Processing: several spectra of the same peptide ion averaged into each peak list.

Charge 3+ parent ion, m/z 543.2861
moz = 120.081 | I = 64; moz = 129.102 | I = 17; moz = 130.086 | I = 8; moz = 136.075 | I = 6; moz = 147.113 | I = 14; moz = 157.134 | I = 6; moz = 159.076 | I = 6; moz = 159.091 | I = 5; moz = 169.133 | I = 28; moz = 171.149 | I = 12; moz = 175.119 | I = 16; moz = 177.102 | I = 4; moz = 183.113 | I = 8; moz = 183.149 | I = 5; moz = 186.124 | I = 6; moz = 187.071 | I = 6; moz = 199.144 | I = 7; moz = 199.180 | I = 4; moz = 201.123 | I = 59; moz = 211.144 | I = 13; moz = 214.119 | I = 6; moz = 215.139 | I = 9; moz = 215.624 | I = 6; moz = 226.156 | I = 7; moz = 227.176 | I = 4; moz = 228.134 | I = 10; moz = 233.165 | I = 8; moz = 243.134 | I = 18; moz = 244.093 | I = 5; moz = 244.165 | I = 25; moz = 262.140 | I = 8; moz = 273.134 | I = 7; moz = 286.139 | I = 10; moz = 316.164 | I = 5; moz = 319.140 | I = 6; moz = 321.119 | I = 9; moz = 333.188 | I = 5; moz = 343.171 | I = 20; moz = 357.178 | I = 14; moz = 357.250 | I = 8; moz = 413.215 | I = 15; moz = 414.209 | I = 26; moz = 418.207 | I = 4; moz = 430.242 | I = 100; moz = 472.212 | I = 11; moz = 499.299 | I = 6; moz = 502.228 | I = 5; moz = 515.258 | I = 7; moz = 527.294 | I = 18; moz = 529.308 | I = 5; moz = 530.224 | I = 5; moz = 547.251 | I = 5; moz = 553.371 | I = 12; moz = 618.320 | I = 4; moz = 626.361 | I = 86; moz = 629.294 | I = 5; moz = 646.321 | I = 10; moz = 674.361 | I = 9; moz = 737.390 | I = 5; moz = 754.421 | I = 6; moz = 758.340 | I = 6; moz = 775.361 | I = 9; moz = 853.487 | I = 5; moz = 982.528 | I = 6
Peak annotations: 430.242 (y4), 626.361 (y6), 120.081 (immonium F), 201.123 (a2), 175.119 (y1), 413.215 (y4-NH3), 357.178 (EVQ internal), 646.321 (b6), 228.134 (VQ internal), 286.139 (b3), 775.361 (b7), 982.528 (y9), 758.340 (b7-NH3), 214.119 (NV internal), 186.124 (NV-CO internal), 159.076 (GT internal), 319.140 (GFN internal), 754.421 (y7), 215.624 (y4^2), 629.294 (b6-NH3), 529.308 (y5), 547.251 (b5), 737.390 (y7-NH3), 333.188 (y3), 853.487 (y8), 316.164 (y3-NH3), 530.224 (b5-NH3), 418.207 (GFNV internal), 618.320 (a6)
Candidate: DLGFNVEVQPVPGTR
Est. probability: 0.99
Modified residues: none
Chemical formula: C72H114N20O23
Explained intensity: 57%
Cleavages seen: 10 of 14
Protein: Acetylornithine deacetylase (argE, P23908)
Residues: 45-59
Protein's organism: Escherichia coli
Order not shown by the fragments: D1-G3, F4-N5, G13-T14

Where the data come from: Sample from Escherichia coli. Fragmentation type: HCD.